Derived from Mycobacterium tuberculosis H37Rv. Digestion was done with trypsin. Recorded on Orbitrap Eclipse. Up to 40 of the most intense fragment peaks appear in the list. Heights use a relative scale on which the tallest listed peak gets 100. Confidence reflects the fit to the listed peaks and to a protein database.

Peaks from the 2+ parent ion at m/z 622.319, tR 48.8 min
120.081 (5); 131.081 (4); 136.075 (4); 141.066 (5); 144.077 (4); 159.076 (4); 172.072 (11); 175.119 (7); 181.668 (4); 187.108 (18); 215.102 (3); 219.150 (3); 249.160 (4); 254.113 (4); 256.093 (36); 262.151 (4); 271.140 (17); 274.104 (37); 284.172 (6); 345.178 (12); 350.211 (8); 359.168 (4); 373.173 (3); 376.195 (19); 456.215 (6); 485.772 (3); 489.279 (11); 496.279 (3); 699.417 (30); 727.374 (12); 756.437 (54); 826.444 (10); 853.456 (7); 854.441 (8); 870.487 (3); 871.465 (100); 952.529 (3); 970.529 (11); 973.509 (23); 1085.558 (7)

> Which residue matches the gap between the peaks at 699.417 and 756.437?
The gap equals 57.020 and corresponds to glycine (G), which has a residue mass of 57.021.

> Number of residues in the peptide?
Peptide length = 12 residues.

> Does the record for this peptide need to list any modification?
Yes. To report: deamidation on N5.

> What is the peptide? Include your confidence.
1) ASDVN[Deamidated]GPLINSR	99%

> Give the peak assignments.
a2	131.081
b2-H2O	141.066
b2	159.076
y1	175.119
int(DV-CO)	187.108
int(DV)	215.102
b3-H2O	256.093
y2	262.151
b3	274.104
a4	345.178
y6^2	350.211
y3-NH3	359.168
b4	373.173
y3	376.195
y9^2	485.772
y4	489.279
y6	699.417
y7	756.437
y8-H2O	853.456
y8-NH3	854.441
y8	871.465
y9-H2O	952.529
y9	970.529
y10	1085.558

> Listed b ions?
b2, b3 and b4.

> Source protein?
Malate synthase G (glcB, P9WK17), residues 378 to 389.

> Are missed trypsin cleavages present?
There are none.